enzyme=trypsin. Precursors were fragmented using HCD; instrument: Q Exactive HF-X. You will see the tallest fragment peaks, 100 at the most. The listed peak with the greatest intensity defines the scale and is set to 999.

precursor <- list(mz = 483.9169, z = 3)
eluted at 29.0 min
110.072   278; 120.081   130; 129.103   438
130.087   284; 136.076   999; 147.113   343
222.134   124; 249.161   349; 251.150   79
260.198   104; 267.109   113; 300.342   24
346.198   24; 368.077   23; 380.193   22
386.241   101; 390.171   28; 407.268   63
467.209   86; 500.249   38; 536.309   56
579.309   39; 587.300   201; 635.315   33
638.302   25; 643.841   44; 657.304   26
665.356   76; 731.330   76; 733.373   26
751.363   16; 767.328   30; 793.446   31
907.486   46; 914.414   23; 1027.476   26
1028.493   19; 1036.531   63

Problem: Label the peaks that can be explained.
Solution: {"imm Y": 136.08, "y1-18": 129.10, "a2": 249.16, "y1": 147.11, "y1-17": 130.09, "imm H": 110.07, "y9^2": 587.30, "imm F": 120.08, "int(HE)": 267.11, "y2": 260.20, "int(LH)": 251.15, "y5": 665.36, "y3": 407.27, "y8": 1036.53, "y4": 536.31, "y7": 907.49, "y10^2": 643.84, "y6": 793.45, "b5": 657.30, "int(LHE)": 380.19}

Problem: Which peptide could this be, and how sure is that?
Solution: {"YLHENKEEFLK": 0.99}

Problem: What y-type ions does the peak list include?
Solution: y1, y2, y3, y4, y5, y6, y7, y8, y9 and y10.

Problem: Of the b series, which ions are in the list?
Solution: b5.

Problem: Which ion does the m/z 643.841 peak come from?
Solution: m/z 643.841 is y10^2: the last 10 residues (LHENKEEFLK), charge 2+.

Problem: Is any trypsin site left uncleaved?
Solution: Number missed: 1, directly after K6.